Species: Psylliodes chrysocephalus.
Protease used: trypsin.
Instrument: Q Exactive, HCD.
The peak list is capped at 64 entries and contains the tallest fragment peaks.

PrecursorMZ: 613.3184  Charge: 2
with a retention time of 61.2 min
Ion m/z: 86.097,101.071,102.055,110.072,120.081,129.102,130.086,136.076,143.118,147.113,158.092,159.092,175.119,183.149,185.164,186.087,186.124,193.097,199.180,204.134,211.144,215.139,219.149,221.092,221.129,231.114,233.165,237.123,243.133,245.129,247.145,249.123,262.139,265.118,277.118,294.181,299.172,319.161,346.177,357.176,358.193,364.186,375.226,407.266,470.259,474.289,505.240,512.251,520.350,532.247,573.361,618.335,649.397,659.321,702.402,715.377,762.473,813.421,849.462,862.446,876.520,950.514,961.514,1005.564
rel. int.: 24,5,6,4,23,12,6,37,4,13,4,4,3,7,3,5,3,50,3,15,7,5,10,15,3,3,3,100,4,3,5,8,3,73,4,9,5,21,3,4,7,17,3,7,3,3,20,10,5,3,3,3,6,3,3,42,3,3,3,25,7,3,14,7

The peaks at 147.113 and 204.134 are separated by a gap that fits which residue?
Here the gap is 57.021, a match for glycine (G) with its residue mass of 57.021.

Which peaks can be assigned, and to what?
147.11 -> y1, 204.13 -> y2, 319.16 -> y3, 505.24 -> y4, 715.38 -> y6, 358.19 -> y6^2+, 862.45 -> y7, 961.51 -> y8, 265.12 -> b2, 364.19 -> b3, 129.10 -> y1-H2O, 130.09 -> y1-NH3, 186.12 -> y2-H2O, 346.18 -> b3-H2O, 237.12 -> a2, 183.15 -> internal PI-CO, 211.14 -> internal PI, 219.15 -> internal VF-CO, 245.13 -> internal FP, 247.15 -> internal VF, 512.25 -> internal PIWD, 86.10 -> imm L/I, 120.08 -> imm F, 136.08 -> imm Y, 159.09 -> imm W

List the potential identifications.
TYVFPIWDGK (99%)

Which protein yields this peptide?
DUF8206 domain-containing protein (PSYICH_LOCUS11019, A0A9P0CYN2), residues 110 to 119.

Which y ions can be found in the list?
y1, y2, y3, y4, y6, y7 and y8.

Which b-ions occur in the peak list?
b2 and b3.

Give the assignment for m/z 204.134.
m/z: 204.134 | Ion: y2 | Description: the last 2 residues (GK), charge 1+